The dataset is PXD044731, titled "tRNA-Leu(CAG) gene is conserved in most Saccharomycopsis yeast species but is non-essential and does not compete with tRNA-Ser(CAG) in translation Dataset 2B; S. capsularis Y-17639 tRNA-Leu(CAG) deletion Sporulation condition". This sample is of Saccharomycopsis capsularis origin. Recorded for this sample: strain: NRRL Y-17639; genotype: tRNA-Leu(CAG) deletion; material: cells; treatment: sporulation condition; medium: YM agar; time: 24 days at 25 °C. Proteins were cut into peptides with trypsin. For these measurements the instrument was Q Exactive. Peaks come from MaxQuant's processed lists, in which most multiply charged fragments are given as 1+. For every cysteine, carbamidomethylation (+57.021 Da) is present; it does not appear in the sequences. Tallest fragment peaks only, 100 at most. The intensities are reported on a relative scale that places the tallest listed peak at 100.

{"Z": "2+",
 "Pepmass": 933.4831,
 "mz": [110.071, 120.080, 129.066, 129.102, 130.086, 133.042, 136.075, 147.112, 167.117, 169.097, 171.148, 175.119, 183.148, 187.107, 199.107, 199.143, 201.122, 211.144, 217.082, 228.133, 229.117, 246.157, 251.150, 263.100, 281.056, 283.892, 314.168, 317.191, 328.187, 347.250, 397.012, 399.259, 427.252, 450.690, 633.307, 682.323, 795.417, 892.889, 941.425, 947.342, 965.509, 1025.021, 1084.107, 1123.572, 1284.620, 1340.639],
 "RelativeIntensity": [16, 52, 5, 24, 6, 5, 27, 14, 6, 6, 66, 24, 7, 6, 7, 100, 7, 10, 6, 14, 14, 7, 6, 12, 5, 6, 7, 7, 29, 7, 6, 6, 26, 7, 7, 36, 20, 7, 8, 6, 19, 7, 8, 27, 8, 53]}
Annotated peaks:
175.12  y1 +R
246.16  y2 +A
317.19  y3 +A
682.32  y6 +SMF
795.42  y7 +L
965.51  y9 +GI
1123.57  y11 +GT
1340.64  y13 +GC
199.14  b2 +VV
427.25  b4 +LD
633.31  y12-H2O^2
171.15  a2
399.26  a4
201.12  LS internal
229.12  LD internal
328.19  VLD internal
120.08  F immonium
133.04  C(cam) immonium
ID: VVLDVGCGTGILSMFAAR (very strong)
Elemental formula: C81H136N22O24S2
Bonds covered: 10 of 17
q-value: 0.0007
Measured neutral mass: 1864.952 Da
Order not shown by the fragments: L3-D4, G6-C7, G8-T9, G10-I11, S13-F15